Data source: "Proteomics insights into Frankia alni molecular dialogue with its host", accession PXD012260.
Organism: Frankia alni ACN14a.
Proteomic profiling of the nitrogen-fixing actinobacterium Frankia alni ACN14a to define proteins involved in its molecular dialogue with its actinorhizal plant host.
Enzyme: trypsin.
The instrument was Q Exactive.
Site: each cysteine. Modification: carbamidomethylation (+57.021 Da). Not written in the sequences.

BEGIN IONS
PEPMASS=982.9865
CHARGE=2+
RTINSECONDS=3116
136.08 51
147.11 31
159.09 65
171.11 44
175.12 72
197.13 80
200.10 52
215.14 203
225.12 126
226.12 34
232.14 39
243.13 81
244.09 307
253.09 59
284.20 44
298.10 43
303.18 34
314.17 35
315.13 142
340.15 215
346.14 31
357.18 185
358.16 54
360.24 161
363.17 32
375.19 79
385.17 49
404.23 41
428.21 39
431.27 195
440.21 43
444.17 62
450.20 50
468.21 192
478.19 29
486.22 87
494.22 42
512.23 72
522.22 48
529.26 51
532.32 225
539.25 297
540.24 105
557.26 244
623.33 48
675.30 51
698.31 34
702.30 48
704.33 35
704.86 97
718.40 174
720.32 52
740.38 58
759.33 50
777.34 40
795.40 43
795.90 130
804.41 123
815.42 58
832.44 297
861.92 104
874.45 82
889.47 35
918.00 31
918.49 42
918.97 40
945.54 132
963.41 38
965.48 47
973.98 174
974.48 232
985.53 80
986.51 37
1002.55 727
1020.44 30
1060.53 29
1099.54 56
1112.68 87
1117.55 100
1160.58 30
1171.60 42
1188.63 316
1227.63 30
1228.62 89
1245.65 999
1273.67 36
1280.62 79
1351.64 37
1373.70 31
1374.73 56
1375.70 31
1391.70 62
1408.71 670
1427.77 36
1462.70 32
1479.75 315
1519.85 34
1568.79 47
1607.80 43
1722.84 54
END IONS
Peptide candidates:
1. ELDQAYGWGLNWTAGRK (confidence 0.99)
Precursor mass error: +2.2 ppm
Share of listed intensity explained: 77%
Backbone bonds with an ion: 14 of 16
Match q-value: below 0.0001
Source protein: Tellurium resistance protein terA (Partial) (terA, Q0RDE9)
Species: Frankia alni
Order taken from the database: E1-L2, G15-R16
Annotation:
  136.08 imm(Y)
  147.11 y(1)+
  159.09 imm(W)
  171.11 GL internal
  200.10 QA internal
  215.14 a(2)+
  225.12 b(2)-H2O+
  243.13 b(2)+
  244.09 DQ internal
  315.13 DQA internal
  340.15 b(3)-H2O+
  357.18 LDQ internal
  358.16 b(3)+
  360.24 y(3)+
  363.17 QAY internal
  428.21 LDQA internal
  431.27 y(4)+
  468.21 b(4)-H2O+
  486.22 b(4)+
  529.26 a(5)+
  532.32 y(5)+
  539.25 b(5)-H2O+
  557.26 b(5)+
  623.33 y(11)++
  704.86 y(12)++
  718.40 y(6)+
  720.32 b(6)+
  740.38 y(13)++
  759.33 b(7)-H2O+
  777.34 b(7)+
  795.40 y(14)-H2O++
  795.90 y(14)-NH3++
  804.41 y(14)++
  815.42 y(7)-NH3+
  832.44 y(7)+
  861.92 y(15)++
  973.98 prec-H2O++
  974.48 prec-NH3++
  985.53 y(9)-NH3+
  1002.55 y(9)+
  1020.44 b(9)+
  1171.60 y(10)-NH3+
  1188.63 y(10)+
  1228.62 y(11)-NH3+
  1245.65 y(11)+
  1391.70 y(12)-NH3+
  1408.71 y(12)+
  1479.75 y(13)+
  1607.80 y(14)+
  1722.84 y(15)+